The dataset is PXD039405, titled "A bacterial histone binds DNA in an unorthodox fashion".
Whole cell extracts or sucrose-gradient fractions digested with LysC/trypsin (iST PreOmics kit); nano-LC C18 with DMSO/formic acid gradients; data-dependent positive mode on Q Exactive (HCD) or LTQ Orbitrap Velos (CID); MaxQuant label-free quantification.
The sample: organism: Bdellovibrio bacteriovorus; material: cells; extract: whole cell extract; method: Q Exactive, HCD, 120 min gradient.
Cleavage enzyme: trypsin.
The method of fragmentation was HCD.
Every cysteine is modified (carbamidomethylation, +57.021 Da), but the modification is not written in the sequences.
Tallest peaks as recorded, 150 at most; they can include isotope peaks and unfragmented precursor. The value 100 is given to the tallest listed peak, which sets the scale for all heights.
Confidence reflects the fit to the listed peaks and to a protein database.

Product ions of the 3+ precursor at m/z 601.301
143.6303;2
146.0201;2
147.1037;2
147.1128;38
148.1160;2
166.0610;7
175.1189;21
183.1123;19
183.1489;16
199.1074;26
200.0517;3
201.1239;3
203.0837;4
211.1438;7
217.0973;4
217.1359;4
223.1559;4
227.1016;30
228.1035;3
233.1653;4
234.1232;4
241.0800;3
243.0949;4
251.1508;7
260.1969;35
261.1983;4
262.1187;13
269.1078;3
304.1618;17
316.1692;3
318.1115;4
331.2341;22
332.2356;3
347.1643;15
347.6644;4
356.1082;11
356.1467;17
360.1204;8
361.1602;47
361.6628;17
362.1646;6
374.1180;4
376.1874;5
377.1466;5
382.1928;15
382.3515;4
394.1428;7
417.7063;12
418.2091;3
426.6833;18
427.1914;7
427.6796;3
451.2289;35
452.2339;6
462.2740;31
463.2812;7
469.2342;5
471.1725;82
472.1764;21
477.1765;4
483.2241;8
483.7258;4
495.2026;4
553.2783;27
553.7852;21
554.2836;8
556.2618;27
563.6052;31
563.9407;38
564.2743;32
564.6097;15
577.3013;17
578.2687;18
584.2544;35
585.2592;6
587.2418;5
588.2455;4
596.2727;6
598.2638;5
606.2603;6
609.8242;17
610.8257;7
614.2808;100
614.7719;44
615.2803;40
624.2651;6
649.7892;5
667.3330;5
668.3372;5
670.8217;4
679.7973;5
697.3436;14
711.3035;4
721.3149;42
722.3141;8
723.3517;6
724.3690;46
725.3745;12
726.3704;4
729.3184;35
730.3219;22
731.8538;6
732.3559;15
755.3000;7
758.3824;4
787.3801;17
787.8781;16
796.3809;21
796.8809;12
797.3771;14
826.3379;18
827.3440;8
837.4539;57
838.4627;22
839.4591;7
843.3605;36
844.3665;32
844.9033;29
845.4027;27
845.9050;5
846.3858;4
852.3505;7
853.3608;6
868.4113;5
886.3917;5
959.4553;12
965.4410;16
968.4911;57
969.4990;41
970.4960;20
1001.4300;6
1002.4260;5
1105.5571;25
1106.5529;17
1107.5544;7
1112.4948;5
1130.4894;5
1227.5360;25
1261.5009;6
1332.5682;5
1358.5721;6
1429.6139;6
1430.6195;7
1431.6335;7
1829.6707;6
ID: LPEEDIHMLFDMALK (prob. 99%)
Modified residues: none
Molecular formula: C81H128N18O24S2
Monoisotopic mass: 1800.8790 Da
Explained intensity: 56%
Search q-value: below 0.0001
Protein: DNA polymerase III subunit gamma/tau (dnaX, A0A1Z3N453)
Protein positions: 323-337
Organism: Bdellovibrio bacteriovorus
Observed mass: 1800.881 Da
Ions assigned:
147.1128  y1
148.1160  y1 13C
183.1489  a2
211.1438  b2
260.1969  y2
261.1983  y2 13C
316.1692  internal-MAL
318.1115  internal-DMA
331.2341  y3
332.2356  y3 13C
356.1082  internal-EED-H2O
356.1467  internal-PEE
374.1180  internal-EED
376.1874  internal-LFD
382.1928  internal-IHM
394.1428  internal-FDM
417.7063  b7++
418.2091  b7++ 13C
462.2740  y4
463.2812  y4 13C
469.2342  b4
471.1725  internal-PEED
472.1764  internal-PEED 13C
483.2241  b8++
483.7258  b8++ 13C
553.2783  y9++
553.7852  y9++ 13C
554.2836  y9++ 13C2
556.2618  a5
563.6052  y14+++
563.9407  y14+++ 13C
564.2743  y14+++ 13C2
564.6097  y14+++ 13C3
577.3013  y5
584.2544  b5
585.2592  b5 13C
609.8242  y10++
667.3330  y11++
670.8217  b11++
697.3436  b6
721.3149  internal-PEEDIH
722.3141  internal-PEEDIH 13C
723.3517  y12-NH3++
724.3690  y6
725.3745  y6 13C
731.8538  y12++
787.3801  y13-H2O++
787.8781  y13-H2O++ 13C
796.3809  y13++
796.8809  y13++ 13C
797.3771  y13++ 13C2
837.4539  y7
838.4627  y7 13C
839.4591  y7 13C2
844.9033  y14++
845.4027  y14++ 13C
845.9050  y14++ 13C2
965.4410  b8
968.4911  y8
969.4990  y8 13C
970.4960  y8 13C2
1105.5571  y9
1106.5529  y9 13C
1107.5544  y9 13C2